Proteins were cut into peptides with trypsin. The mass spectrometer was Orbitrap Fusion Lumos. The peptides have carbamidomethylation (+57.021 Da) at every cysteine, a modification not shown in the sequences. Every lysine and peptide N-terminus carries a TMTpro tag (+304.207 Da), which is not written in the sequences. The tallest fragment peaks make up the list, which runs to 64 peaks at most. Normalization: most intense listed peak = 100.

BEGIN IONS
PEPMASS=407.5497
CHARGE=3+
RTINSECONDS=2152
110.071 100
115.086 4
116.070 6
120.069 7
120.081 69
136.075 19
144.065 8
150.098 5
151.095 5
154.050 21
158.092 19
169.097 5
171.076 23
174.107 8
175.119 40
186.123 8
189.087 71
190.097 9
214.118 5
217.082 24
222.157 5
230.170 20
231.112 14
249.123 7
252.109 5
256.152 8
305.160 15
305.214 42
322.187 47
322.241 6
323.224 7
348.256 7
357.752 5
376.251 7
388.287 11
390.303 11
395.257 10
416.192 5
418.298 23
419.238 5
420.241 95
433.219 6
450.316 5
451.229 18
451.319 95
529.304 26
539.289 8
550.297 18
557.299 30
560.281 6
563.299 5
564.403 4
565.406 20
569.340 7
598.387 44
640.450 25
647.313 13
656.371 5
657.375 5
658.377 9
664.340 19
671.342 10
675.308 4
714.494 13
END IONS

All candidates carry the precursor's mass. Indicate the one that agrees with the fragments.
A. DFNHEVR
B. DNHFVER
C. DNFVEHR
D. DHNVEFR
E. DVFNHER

Answer: D, DHNVEFR. Tally of matched b and y ions: 2 for A, 4 for B, 2 for C, 8 for D and 2 for E.

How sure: confident
Assignments: 110.07 -> imm. H, 420.24 -> b1, 120.08 -> imm. F, 322.19 -> y2, 305.21 -> cleaved tag, 175.12 -> y1, 557.30 -> b2, 529.30 -> a2, 664.34 -> y5, 158.09 -> y1-NH3, 550.30 -> y4, 451.23 -> y3, 305.16 -> y2-NH3, 647.31 -> y5-NH3, 671.34 -> b3, 539.29 -> b2-H2O, 186.12 -> NV-CO internal, 433.22 -> y3-H2O, 252.11 -> HN internal, 214.12 -> NV internal